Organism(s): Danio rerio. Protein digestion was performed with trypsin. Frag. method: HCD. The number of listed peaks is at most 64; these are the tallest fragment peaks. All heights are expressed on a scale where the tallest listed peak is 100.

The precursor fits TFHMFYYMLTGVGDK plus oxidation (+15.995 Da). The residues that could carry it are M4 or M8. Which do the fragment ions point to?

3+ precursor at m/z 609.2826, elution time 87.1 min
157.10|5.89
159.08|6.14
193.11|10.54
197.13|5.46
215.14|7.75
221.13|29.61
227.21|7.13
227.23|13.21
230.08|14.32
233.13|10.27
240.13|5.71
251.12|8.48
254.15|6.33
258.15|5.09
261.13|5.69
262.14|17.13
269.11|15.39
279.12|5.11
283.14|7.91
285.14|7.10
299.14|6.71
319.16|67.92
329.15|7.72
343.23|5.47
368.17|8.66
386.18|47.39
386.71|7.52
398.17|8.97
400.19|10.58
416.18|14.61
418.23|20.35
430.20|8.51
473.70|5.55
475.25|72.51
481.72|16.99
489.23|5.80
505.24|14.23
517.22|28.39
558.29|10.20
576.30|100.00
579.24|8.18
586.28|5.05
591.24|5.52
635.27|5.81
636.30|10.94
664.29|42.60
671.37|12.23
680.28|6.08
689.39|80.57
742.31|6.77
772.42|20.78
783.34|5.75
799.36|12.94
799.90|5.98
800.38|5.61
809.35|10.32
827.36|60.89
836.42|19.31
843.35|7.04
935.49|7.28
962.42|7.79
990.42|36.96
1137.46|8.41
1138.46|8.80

Assigned site M8: TFHMFYYM[+15.9949]LTGVGDK. Fits M8, not M4: b5 at 664.29, b6 at 827.36 and b7 at 990.42.

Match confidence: near certain, 99%
Matched peaks: {"internal-GV": 157.10, "internal-TG": 159.08, "internal-LT-H2O": 197.13, "internal-LT": 215.14, "a2": 221.13, "internal-M[+15.9949]L-CO": 233.13, "internal-TGV-H2O": 240.13, "internal-MF-CO": 251.12, "internal-TGV": 258.15, "internal-M[+15.9949]L": 261.13, "y2": 262.14, "internal-HM": 269.11, "internal-MF": 279.12, "internal-FH": 285.14, "y3": 319.16, "internal-GVGD": 329.15, "b3-H2O": 368.17, "b3": 386.18, "internal-FHM": 416.18, "y4": 418.23, "y5": 475.25, "a4": 489.23, "b4": 517.22, "y6-H2O": 558.29, "y6": 576.30, "internal-HMFY": 579.24, "a5": 636.30, "b5": 664.29, "y7-H2O": 671.37, "y7": 689.39, "y8-CH4SO": 772.42, "a6": 799.36, "b6-H2O": 809.35, "b6": 827.36, "y8": 836.42, "y9-CH4SO": 935.49, "a7": 962.42, "b7": 990.42, "b8": 1137.46, "b8 M+1": 1138.46}